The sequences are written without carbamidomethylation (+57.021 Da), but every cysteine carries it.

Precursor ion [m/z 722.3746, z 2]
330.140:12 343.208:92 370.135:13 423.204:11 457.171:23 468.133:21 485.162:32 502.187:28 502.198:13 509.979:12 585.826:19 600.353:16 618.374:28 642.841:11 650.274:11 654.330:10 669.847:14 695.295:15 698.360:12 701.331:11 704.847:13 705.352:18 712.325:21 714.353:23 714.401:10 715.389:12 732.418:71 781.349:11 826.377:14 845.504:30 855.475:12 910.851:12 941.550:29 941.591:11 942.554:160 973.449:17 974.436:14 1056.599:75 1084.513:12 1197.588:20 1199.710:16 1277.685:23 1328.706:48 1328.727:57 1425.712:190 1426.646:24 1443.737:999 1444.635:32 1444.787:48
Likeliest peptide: DGTNNPLNFKPAR
Estimated probability: 99%
PTMs: none
Elemental formula: C62H98N20O20
Theoretical neutral mass: 1442.7266 Da
Error: +5.6 ppm
Explained intensity: 71%
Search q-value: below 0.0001
Measured neutral mass: 1442.735 Da
Peak labels: 330.140 -> int(TNN) | 343.208 -> y(3) | 370.135 -> b(4)-H2O | 485.162 -> b(5)-NH3 | 502.187 -> b(5) | 585.826 -> y(10) 2+ | 600.353 -> int(PLNFK) | 618.374 -> y(5) | 695.295 -> b(7)-NH3 | 712.325 -> b(7) | 715.389 -> y(6)-NH3 | 732.418 -> y(6) | 826.377 -> b(8) | 845.504 -> y(7) | 942.554 -> y(8) | 973.449 -> b(9) | 1056.599 -> y(9) | 1084.513 -> b(10)-NH3 | 1328.706 -> y(12) | 1443.737 -> p

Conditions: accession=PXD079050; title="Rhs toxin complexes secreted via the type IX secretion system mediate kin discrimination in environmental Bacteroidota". This sample is of Chryseobacterium nematophagum origin. Recorded for this sample: material: culture supernatant (secreted proteins); genotype: wild type; time: overnight culture; extract: TCA precipitation. Proteins were proteolysed with trypsin. Analysis was carried out on timsTOF HT.